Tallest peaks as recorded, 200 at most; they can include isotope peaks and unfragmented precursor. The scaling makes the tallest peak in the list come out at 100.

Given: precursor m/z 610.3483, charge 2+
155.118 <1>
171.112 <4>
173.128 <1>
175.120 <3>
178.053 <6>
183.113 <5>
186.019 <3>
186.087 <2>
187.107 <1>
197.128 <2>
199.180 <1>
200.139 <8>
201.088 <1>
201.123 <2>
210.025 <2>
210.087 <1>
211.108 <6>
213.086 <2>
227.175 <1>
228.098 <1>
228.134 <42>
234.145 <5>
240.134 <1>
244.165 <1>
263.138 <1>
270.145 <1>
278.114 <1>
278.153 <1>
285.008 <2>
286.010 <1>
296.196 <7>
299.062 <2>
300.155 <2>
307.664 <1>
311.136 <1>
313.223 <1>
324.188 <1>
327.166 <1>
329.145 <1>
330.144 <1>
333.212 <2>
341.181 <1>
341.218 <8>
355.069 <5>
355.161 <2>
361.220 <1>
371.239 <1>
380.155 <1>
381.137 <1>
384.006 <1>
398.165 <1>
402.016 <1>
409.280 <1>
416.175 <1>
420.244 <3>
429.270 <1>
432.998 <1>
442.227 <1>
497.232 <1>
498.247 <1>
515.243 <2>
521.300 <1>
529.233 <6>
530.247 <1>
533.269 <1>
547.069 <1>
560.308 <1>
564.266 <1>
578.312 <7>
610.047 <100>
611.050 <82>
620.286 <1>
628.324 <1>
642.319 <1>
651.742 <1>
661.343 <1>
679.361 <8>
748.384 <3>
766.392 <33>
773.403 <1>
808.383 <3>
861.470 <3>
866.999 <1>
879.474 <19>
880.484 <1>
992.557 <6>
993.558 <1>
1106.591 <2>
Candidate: INLIPNKHDR
How sure: 95%
Formula: C53H90N18O15
Theoretical neutral mass: 1218.6833 Da
Precursor error: -1.0 ppm
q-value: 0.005
Order not fixed by the main ion series: P5-D9
Fragment ions:
175.120 y1
199.180 internal LI-CO
200.139 a2
211.108 b2-NH3
227.175 internal LI
228.134 b2
313.223 a3
324.188 b3-NH3
341.218 b3
748.384 y6-H2O
766.392 y6
861.470 y7-H2O
879.474 y7
880.484 y7 13C
992.557 y8
993.558 y8 13C
1106.591 y9

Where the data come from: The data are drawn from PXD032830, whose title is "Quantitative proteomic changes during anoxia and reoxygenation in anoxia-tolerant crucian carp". Sample conditions: organism: Carassius carassius. Digestion protease: trypsin. The spectra were recorded on Q Exactive.